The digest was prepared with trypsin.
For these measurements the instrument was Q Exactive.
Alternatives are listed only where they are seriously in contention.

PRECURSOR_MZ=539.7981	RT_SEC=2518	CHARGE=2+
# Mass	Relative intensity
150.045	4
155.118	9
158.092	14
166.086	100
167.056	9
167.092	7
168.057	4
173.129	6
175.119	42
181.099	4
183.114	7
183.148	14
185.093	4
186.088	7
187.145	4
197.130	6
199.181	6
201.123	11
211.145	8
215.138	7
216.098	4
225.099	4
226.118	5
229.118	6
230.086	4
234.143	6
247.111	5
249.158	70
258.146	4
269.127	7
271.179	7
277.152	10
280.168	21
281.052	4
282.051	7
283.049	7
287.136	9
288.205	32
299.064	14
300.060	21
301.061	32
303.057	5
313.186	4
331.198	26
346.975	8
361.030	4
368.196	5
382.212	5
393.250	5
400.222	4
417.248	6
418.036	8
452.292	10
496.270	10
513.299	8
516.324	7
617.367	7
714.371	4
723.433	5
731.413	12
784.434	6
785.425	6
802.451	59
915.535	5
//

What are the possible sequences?
YIANTVELR - high, 99%

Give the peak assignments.
249.158 → a2
802.451 → y7
175.119 → y1
288.205 → y2
158.092 → y1-NH3
731.413 → y6
277.152 → b2
287.136 → ANT internal
271.179 → y2-NH3
617.367 → y5
516.324 → y4
269.127 → ANT-H2O internal
785.425 → y7-NH3
784.434 → y7-H2O
417.248 → y3
915.535 → y8
400.222 → y3-NH3
714.371 → y6-NH3

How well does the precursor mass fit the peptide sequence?
That is an error of -0.2 ppm, since the calculated m/z is 539.7982.